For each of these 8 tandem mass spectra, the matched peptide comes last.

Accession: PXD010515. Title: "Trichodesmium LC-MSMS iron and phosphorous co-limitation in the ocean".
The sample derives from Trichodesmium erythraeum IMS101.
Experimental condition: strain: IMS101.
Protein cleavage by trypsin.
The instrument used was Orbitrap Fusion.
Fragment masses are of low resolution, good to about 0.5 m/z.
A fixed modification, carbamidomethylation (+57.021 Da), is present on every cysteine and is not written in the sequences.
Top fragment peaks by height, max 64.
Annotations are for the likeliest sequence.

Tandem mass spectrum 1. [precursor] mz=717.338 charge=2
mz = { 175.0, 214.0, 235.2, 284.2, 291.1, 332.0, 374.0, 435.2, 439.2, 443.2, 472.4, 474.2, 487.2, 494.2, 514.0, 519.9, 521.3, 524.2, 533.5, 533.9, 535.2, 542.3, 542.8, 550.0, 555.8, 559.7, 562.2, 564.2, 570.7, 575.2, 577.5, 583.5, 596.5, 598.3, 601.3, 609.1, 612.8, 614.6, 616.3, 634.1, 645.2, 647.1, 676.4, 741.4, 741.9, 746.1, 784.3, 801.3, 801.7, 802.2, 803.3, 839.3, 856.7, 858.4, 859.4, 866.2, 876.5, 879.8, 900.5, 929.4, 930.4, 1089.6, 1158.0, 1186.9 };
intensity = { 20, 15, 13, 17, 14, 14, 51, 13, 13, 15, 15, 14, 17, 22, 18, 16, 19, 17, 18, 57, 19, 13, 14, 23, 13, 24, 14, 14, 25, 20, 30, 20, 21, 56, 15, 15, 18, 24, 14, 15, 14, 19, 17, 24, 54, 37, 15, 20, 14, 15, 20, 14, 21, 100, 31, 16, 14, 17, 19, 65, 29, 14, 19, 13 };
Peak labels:
- 175.0: y(1) +R
- 616.3: y(5)
- 801.3: y(7) +NA
- 858.4: y(8) +G
- 929.4: y(9) +A
- 598.3: y(5)-H2O
- 784.3: y(7)-NH3
- 374.0: b(3)-H2O
- 487.2: y(4) or b(4)-H2O
- 859.4: y(8) 13C
- 930.4: y(9) 13C
First choice: EM(ox)DLAGNAEALQR [high]
Molecular formula: C57H96N18O23S
Intensity explained: 29%
Cleavages seen: 5 of 12
Taxon: Trichodesmium erythraeum

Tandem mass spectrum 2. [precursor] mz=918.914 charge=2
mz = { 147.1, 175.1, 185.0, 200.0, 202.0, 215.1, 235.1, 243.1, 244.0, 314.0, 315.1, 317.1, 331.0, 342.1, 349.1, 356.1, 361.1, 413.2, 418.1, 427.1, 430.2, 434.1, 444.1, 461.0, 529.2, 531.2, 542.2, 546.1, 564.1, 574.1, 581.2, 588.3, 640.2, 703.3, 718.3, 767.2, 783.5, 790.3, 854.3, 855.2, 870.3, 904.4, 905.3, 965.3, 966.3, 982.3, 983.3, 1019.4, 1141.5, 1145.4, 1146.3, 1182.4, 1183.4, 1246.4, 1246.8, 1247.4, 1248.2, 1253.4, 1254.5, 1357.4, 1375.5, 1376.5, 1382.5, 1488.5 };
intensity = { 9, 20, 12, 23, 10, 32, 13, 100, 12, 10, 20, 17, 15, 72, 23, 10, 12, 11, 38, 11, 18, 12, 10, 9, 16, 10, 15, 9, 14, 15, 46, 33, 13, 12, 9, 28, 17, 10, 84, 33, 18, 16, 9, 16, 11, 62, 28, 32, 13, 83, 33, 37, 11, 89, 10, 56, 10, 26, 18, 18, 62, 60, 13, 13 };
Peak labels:
- 175.1: y(1) +R
- 361.1: y(3) +GE
- 418.1: y(4) +G
- 581.2: y(5) +Y
- 767.2: y(6) +W
- 854.3: y(7) +S
- 982.3: y(8) +Q
- 1145.4: y(9) +Y
- 1246.4: y(10) +T
- 1375.5: y(11) +E
- 1488.5: y(12) +L
- 235.1: b(2) +FS
- 349.1: b(3) +N
- 331.0: b(3)-H2O
- 444.1: b(4)-H2O
- 574.1: b(5)-NH3
- 434.1: a(4)
- 564.1: y(5)-NH3 or y(9)-H2O++
- 965.3: b(8)-H2O or y(8)-NH3
- 1146.3: y(9) 13C
- 1376.5: y(11) 13C
First choice: FSNLETYQSWYGGER [high]
Molecular formula: C83H113N21O27
Intensity explained: 46%
Cleavages seen: 12 of 14
Taxon: Trichodesmium erythraeum

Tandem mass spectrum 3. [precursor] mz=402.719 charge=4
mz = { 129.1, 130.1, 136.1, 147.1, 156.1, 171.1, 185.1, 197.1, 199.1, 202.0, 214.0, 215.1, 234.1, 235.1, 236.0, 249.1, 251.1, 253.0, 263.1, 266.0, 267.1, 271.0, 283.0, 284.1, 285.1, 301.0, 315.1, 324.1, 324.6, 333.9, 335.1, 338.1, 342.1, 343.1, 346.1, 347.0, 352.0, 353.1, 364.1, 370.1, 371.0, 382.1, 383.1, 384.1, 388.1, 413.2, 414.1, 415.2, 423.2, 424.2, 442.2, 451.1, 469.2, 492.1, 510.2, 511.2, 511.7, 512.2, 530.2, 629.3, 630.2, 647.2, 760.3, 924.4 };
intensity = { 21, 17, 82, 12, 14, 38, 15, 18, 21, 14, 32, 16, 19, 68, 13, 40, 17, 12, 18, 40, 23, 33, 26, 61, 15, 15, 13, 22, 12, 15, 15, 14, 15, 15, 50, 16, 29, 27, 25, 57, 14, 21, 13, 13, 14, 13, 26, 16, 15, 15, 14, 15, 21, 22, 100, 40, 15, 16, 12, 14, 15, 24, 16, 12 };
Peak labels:
- 147.1: y(1) +K
- 284.1: y(2) +H
- 413.2: y(3) +E
- 510.2: y(4) +P
- 647.2: y(5) +H
- 760.3: y(6) +I
- 511.7: y(8)++ +VY
- 214.0: b(2) +VN
- 301.0: b(3) +S
- 388.1: b(4) +S
- 129.1: y(1)-H2O
- 266.0: y(2)-H2O
- 492.1: y(4)-H2O
- 629.3: y(5)-H2O
- 630.2: y(5)-NH3
- 283.0: b(3)-H2O
- 370.1: b(4)-H2O
- 469.2: b(5)-H2O
- 136.1: Y immonium
- 371.0: b(4)-H2O 13C
- 511.2: y(4) 13C
First choice: VNSSVVVYIHPEHK [high]
Molecular formula: C73H114N20O21
Intensity explained: 43%
Cleavages seen: 10 of 13
Taxon: Trichodesmium erythraeum

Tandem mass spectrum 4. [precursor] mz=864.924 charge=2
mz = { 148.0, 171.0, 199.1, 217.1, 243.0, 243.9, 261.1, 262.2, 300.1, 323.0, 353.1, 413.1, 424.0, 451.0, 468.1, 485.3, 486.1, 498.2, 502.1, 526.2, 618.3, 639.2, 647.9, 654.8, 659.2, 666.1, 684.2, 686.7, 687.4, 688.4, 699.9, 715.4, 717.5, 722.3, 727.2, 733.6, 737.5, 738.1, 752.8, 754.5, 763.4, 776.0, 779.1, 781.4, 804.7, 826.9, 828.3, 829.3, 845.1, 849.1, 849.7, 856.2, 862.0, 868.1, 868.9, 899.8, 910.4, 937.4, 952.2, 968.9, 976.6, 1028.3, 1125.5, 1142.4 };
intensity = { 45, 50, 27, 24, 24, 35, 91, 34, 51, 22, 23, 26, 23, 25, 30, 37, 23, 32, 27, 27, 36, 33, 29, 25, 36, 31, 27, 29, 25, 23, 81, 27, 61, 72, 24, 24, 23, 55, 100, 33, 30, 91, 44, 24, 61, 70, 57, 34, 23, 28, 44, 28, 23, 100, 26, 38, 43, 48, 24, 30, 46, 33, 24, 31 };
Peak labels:
- 148.0: y(1) +E
- 261.1: y(2) +L
- 171.0: b(2) +GL
- 300.1: b(3) +E
- 413.1: b(4) +L
- 526.2: b(5) +L
- 243.0: y(2)-H2O
First choice: GLELLNQQNNQSELE [fairly high]
Molecular formula: C71H117N21O29
Intensity explained: 13%
Cleavages seen: 6 of 14
Taxon: Trichodesmium erythraeum

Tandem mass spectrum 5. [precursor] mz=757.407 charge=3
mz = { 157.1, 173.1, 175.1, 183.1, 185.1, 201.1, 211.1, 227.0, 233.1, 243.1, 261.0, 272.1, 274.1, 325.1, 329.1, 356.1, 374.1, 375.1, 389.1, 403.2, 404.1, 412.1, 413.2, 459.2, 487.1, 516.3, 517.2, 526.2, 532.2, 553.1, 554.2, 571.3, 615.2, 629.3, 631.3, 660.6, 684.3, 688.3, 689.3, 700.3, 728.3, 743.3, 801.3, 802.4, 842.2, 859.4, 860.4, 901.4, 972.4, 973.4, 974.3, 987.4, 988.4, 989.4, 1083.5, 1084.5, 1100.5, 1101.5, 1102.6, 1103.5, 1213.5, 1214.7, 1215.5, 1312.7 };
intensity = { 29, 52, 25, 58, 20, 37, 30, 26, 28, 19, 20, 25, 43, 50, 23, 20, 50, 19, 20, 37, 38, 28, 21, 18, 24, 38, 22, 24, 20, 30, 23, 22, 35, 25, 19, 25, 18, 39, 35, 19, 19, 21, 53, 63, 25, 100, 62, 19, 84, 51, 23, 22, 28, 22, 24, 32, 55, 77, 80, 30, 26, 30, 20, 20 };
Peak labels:
- 175.1: y(1) +R
- 274.1: y(2) +V
- 403.2: y(3) +E
- 516.3: y(4) +L
- 859.4: y(7) +TNQ
- 972.4: y(8) +L
- 1100.5: y(9) +Q
- 1213.5: y(10) +L
- 272.1: b(3) +IGT
- 571.3: b(6) +AVE
- 684.3: b(7) +L
- 157.1: y(1)-H2O
- 1083.5: y(9)-NH3
- 325.1: b(4)-H2O
- 860.4: y(7) 13C
- 973.4: y(8) 13C
First choice: IGTAVELPEM(ox)LQLTNQLEVR [high]
Molecular formula: C98H168N26O33S
Intensity explained: 32%
Cleavages seen: 11 of 19
Taxon: Trichodesmium erythraeum

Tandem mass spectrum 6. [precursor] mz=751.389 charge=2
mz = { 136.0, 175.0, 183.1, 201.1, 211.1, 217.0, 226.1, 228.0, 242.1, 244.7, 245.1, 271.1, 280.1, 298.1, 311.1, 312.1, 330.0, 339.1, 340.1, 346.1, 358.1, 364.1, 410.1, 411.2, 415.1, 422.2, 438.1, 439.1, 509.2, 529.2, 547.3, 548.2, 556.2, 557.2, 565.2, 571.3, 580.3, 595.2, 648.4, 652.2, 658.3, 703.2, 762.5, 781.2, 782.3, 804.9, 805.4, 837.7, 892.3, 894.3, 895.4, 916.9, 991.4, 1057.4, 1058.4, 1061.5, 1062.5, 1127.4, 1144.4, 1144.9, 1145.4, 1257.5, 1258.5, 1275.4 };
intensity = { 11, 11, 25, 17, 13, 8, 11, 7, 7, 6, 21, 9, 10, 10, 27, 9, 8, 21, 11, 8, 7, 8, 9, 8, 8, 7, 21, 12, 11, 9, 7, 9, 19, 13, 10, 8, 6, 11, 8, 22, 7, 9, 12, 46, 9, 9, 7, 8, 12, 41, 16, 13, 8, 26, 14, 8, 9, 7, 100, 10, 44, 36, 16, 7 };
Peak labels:
- 175.0: y(1) +R
- 565.2: y(4) +YNL
- 652.2: y(5) +S
- 781.2: y(6) +E
- 894.3: y(7) +L
- 1057.4: y(8) +Y
- 529.2: y(8)++
- 1144.4: y(9) +S
- 1257.5: y(10) +I
- 245.1: b(2) +FP
- 358.1: b(3) +I
- 271.1: y(2)-NH3
- 547.3: y(4)-H2O
- 548.2: y(4)-NH3
- 1127.4: y(9)-NH3
- 228.0: b(2)-NH3
- 703.2: b(6)-H2O
- 217.0: a(2)
- 330.0: a(3)
- 580.3: a(5)
- 136.0: Y immonium
- 782.3: y(6) 13C
- 895.4: y(7) 13C
- 1058.4: y(8) 13C
- 1258.5: y(10) 13C
First choice: FPISYLESYNLR [high]
Molecular formula: C71H104N16O20
Intensity explained: 50%
Cleavages seen: 8 of 11
Taxon: Trichodesmium erythraeum

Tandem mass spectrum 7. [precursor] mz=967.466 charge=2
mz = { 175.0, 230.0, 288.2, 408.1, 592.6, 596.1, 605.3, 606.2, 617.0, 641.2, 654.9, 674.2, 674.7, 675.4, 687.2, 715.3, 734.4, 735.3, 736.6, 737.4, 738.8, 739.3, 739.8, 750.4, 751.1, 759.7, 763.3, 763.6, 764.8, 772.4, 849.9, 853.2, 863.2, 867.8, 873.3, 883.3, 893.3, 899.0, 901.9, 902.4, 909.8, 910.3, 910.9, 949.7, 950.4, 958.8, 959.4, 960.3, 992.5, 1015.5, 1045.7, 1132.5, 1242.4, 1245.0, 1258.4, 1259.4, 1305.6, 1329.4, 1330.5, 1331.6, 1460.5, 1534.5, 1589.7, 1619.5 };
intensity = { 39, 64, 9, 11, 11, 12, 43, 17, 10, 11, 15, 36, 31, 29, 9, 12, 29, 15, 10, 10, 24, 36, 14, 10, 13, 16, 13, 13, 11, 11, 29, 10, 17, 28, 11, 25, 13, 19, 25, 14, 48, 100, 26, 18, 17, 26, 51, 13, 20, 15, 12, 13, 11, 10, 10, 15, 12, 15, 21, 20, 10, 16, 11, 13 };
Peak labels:
- 175.0: y(1) +R
- 288.2: y(2) +I
- 605.3: y(5) +GFI
- 734.4: y(6) +E
- 992.5: y(8) +EE
- 674.2: y(11)++ +AQR
- 739.3: y(12)++ +E
- 910.3: y(15)++ +NVE
- 230.0: b(2) +DN
- 1329.4: b(11)
- 641.2: b(6)-NH3
- 959.4: precursor-NH3++
- 606.2: y(5) 13C
- 735.3: y(6) 13C
First choice: DNVEEAQREEEGFIIR [high]
Molecular formula: C81H128N24O31
Intensity explained: 38%
Cleavages seen: 9 of 15
Taxon: Trichodesmium erythraeum

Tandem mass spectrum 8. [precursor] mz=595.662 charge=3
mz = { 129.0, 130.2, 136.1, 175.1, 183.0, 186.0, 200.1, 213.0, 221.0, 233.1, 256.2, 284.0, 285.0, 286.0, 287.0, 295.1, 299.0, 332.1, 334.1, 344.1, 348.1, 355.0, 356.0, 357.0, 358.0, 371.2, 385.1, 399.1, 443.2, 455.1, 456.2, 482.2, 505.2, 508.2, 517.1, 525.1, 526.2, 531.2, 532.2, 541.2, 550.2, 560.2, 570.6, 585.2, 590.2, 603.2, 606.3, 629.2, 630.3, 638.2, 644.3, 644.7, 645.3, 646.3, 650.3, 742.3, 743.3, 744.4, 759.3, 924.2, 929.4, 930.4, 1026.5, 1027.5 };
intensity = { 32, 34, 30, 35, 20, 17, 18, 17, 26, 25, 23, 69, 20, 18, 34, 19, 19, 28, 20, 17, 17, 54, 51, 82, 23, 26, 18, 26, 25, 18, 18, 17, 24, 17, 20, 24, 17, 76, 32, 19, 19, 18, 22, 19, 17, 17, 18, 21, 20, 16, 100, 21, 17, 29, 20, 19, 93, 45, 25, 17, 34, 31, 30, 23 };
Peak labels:
- 332.1: y(4)
- 531.2: y(6) +AQ
- 644.3: y(7) +I
- 743.3: y(8) +V
- 929.4: y(9) +W
- 1026.5: y(10) +P
- 570.6: y(11)++ +I
- 646.3: b(5)
- 759.3: b(6) +I
- 129.0: y(1)-H2O
- 186.0: y(2)-H2O
- 443.2: y(5)-NH3
- 371.2: b(3)-H2O
- 629.2: b(5)-NH3
- 742.3: b(6)-NH3
- 532.2: y(6) 13C
- 744.4: y(8) 13C
- 1027.5: y(10) 13C
First choice: M(ox)KLQEIPWVIAQAGGK [high]
Molecular formula: C81H133N21O22S
Intensity explained: 37%
Cleavages seen: 7 of 15
Taxon: Trichodesmium erythraeum